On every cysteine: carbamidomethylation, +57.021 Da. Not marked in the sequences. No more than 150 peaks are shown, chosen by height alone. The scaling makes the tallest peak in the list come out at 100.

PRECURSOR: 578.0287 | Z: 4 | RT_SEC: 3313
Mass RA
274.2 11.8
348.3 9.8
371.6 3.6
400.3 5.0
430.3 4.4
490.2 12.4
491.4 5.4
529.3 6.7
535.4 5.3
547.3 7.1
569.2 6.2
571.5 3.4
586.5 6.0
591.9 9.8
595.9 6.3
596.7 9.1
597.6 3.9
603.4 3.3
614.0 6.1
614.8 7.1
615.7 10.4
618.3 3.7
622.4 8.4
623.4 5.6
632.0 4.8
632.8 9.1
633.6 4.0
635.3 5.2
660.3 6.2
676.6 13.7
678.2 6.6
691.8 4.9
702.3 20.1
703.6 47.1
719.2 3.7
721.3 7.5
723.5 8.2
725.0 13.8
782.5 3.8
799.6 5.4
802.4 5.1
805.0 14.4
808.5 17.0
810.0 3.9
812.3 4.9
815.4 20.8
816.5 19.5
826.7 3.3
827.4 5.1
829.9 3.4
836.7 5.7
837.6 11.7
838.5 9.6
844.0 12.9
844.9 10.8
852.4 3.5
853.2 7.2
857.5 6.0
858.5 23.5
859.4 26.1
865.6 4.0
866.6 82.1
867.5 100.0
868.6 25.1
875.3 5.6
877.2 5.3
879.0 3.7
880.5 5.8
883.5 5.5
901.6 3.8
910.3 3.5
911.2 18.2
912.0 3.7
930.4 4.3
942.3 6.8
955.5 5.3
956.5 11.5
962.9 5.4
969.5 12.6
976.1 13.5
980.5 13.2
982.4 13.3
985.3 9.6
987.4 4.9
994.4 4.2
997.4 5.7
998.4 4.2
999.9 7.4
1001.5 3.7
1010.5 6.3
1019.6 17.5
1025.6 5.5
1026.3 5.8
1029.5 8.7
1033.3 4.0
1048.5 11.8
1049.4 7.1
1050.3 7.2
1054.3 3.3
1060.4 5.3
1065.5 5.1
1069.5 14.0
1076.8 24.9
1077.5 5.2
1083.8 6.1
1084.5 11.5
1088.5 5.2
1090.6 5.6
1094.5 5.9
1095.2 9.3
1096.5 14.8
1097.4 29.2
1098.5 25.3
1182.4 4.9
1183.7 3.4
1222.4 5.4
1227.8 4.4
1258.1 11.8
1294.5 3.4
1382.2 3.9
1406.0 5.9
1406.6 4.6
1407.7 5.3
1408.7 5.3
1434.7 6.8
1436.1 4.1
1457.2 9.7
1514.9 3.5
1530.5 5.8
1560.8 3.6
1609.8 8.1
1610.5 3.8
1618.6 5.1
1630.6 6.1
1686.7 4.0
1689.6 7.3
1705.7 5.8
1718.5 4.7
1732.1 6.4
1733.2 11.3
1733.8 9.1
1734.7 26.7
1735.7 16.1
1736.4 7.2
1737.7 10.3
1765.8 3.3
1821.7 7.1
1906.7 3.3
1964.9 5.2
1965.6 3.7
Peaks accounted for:
274.2: z(2)
348.3: c(3)
490.2: z(4)
622.4: c(11)^2
702.3: c(6)
805.0: z(15)^2
815.4: c(7)
911.2: c(17)^2
982.4: y(9) or z(18)^2
1069.5: z(20)^2
Match: RSSEPQLCPGNTPKPPGESDR
Probability: 90%
Not ruled out: none close
Modifications: only the fixed ones; Formula: C94H153N31O35S; Precursor error: -0.4 ppm; Share of listed intensity explained: 10%; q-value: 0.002; From protein: SH2 domain-containing protein 3C (Sh2d3c, Q9QZS8); Order not fixed by the main ion series: E4-Q6, C8-N11, T12-G17, E18-S19, D20-R21

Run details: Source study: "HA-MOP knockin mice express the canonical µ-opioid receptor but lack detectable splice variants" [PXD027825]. The sample was taken from Mus musculus. Brain lysate HA immunoprecipitation, reduction/alkylation, SDS-PAGE, in-gel trypsin digestion of HA-MOP band; nanoLC (Ultimate 3000) on LTQ Orbitrap Velos with decision-tree CID/ETD, 3-4 technical replicate injections. Experimental condition: material: brain HA immunoprecipitate, HA-MOP gel band; genotype: HA-MOP knock-in (HA-tagged Oprm1); treatment: morphine; dose: 30 mg/kg i.p; time: 30 min; extract: anti-HA immunoprecipitation, in-gel tryptic digest. enzyme=trypsin. Setup: LTQ Orbitrap Velos, ETD. The fragment scans are low resolution (about ±0.5 m/z).